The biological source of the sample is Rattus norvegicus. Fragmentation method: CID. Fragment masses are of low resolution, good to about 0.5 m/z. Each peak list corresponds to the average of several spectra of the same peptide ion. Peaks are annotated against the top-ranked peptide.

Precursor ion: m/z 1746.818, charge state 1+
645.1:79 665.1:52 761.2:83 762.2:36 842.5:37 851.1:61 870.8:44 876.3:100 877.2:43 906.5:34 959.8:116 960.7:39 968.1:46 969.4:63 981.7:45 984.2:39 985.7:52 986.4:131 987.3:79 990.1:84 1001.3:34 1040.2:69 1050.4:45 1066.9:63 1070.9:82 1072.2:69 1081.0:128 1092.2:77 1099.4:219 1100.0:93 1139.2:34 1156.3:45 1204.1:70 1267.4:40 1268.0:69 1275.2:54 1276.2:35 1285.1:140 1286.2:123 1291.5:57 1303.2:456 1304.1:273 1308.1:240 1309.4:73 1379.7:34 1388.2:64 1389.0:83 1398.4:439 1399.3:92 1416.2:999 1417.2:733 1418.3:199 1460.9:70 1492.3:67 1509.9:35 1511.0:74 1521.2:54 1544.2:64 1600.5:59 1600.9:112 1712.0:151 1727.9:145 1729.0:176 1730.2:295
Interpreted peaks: y(7) 761.2, y(8) +D 876.3, b(9) 986.4, b(10) +I 1099.4, b(12) +GF 1303.2, b(13) +I 1416.2, b(13)-H2O 1398.4, y(7) isotope 762.2, y(8) isotope 877.2, b(9) isotope 987.3, b(12) isotope 1304.1, b(13)-H2O isotope 1399.3, b(13) isotope 1417.2
Call: VHSDSETDDIGFIPSK (confident)
Formula: C75H115N19O29
Calculated monoisotopic mass: 1745.8108 Da
Share of listed intensity explained: 47%
Cleavages seen: 5 of 15
From protein: Disks large homolog 4 (Dlg4, P31016)
Location: 476-491